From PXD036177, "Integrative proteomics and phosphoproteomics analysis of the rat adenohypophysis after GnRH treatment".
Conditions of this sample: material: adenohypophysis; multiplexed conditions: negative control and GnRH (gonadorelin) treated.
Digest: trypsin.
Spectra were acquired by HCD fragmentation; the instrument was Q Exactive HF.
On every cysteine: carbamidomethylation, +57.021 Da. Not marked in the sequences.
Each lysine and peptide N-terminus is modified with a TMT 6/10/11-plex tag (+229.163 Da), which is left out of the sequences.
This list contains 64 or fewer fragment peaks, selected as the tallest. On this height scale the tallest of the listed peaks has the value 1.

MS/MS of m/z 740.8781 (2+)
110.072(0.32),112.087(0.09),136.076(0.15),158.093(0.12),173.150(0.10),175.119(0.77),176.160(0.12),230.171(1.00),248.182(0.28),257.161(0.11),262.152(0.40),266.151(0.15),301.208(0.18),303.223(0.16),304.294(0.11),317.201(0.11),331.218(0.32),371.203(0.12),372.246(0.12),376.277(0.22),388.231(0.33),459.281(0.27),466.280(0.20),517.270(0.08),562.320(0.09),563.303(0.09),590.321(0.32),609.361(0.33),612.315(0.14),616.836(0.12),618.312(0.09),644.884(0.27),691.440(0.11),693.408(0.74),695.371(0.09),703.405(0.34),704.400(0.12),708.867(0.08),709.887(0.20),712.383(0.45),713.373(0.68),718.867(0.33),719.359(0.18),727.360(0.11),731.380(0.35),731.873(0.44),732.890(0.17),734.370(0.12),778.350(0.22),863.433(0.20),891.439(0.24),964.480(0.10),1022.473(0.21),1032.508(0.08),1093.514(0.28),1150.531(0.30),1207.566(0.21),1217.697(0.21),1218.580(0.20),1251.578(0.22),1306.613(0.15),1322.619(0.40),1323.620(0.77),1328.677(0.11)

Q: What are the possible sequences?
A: TQMLCTENVR, almost certain, 99%

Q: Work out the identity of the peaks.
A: 112.087 is R-NH3 immonium | 158.093 is y1-NH3 | 175.119 is y1 | 230.171 is intact tag | 257.161 is y2-NH3 | 303.223 is a1 | 331.218 is b1 | 371.203 is y3-NH3 | 388.231 is y3 | 459.281 is b2 | 517.270 is y4 | 562.320 is a3 | 590.321 is b3 | 618.312 is y5 | 703.405 is b4 | 731.873 is precursor-H2O 2+ | 778.350 is y6 | 863.433 is b5 | 891.439 is y7 | 964.480 is b6 | 1022.473 is y8 | 1093.514 is b7 | 1150.531 is y9 | 1207.566 is b8 | 1306.613 is b9

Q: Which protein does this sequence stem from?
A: A-kinase anchor protein SPHKAP (Sphkap, P0C6C0), residues 650 to 659.